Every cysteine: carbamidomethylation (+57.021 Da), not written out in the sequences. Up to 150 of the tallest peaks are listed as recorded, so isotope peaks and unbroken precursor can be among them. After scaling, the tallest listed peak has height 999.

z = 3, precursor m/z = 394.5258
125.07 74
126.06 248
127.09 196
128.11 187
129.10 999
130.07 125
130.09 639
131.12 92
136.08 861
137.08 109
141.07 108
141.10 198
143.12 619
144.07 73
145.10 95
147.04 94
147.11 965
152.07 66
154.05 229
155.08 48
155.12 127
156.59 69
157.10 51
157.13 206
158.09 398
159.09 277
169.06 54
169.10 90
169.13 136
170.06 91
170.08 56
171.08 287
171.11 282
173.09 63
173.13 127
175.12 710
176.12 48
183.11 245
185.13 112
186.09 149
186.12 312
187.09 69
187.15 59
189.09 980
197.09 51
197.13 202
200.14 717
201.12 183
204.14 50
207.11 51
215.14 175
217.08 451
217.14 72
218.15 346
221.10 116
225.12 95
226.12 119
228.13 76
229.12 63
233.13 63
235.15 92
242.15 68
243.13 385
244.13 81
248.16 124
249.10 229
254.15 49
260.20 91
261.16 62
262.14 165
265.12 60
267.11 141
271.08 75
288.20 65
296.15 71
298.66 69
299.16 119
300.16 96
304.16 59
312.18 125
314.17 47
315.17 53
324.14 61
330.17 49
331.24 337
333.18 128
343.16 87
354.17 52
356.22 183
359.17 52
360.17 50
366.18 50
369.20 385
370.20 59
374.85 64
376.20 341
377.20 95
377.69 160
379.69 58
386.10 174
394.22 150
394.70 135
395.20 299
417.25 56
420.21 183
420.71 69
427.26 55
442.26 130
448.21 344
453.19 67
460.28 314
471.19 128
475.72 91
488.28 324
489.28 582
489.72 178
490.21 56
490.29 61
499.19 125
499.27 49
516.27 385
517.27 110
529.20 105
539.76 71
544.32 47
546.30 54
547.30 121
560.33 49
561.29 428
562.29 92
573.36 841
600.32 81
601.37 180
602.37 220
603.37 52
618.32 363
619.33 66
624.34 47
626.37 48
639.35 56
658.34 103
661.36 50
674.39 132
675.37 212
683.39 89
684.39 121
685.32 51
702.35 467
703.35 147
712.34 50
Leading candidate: NVEHWFGHR, probability 90%
Monoisotopic mass: 1180.5526 Da | Precursor mass error: +2.5 ppm | Protein's organism: Bombyx mori | Residues whose order the peaks leave open: N1-E3
Fragment assignments:
175.12,y1
312.18,y2
156.59,y2++
369.20,y3
516.27,y4
702.35,y5
420.21,y6++
343.16,b3
158.09,y1-NH3
685.32,y5-NH3
475.72,y7-H2O++
197.09,b2-NH3
186.12,a2
315.17,a3
159.09,W immonium
176.12,y1 M+1
370.20,y3 M+1
420.71,y6++ M+1
517.27,y4 M+1
703.35,y5 M+1

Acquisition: The sample was sourced from Bombyx mori. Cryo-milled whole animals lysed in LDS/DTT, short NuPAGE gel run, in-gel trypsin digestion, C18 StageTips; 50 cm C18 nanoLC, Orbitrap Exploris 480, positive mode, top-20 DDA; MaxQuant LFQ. Recorded for this sample: material: whole animal; time: pupa, day 3 post-pupation; stage: pupa. The digestion used trypsin. Fragment spectra were generated by HCD and measured on Orbitrap Exploris 480.